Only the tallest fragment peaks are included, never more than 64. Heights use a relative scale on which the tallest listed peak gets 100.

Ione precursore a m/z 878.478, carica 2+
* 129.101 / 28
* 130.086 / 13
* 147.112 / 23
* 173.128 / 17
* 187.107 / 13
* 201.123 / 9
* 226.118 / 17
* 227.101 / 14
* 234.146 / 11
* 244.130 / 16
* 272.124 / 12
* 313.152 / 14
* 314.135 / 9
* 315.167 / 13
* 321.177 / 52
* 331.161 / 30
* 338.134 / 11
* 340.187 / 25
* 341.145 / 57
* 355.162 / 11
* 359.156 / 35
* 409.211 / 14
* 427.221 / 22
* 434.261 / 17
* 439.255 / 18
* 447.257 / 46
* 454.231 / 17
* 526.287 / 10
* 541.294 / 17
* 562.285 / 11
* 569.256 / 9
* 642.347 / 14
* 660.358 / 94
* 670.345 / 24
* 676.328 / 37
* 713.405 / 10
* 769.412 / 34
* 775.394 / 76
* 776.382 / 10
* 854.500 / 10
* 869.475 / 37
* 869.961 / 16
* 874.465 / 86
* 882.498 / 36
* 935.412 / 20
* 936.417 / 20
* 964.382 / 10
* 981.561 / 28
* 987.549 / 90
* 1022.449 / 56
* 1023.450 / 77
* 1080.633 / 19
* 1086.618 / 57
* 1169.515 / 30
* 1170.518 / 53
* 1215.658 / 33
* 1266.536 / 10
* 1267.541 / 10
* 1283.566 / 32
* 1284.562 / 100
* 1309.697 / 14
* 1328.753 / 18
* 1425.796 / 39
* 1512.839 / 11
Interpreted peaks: {"y1-H2O+": 129.101, "y1-NH3+": 130.086, "y1+": 147.112, "b2-H2O+": 226.118, "b2-NH3+": 227.101, "b2+": 244.130, "b3-H2O+": 313.152, "b3-NH3+": 314.135, "b3+": 331.161, "int(PLE)": 340.187, "int(SPLE)": 427.221, "int(PLEV)": 439.255, "y5+": 447.257, "b5+": 541.294, "y6+": 562.285, "a6+": 642.347, "b6+": 670.345, "y7+": 676.328, "y14++": 713.405, "b7+": 769.412, "y8+": 775.394, "a8+": 854.500, "parent-H2O++": 869.475, "parent-NH3++": 869.961, "y9+": 874.465, "b8+": 882.498, "b9+": 981.561, "y10+": 987.549, "b10+": 1080.633, "y11+": 1086.618, "y12+": 1215.658, "b12+": 1309.697, "y13+": 1328.753, "y14+": 1425.796, "y15+": 1512.839}
Call: KDSPLEVIVVNDSGGVK (0.99)
Explained intensity: 54%
Cleavages seen: 12 of 16
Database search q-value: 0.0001
Order not shown by the fragments: K1-D2, S13-V16

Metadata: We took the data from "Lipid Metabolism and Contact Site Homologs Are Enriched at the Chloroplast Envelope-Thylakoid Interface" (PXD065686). Material from Lathyrus oleraceus was analysed. Conditions of this sample: material: chloroplast membrane fraction; extract: sucrose gradient membrane fraction, in-gel tryptic digest. Enzymatic digestion was performed using trypsin. Mass spectrometer used: Orbitrap Eclipse.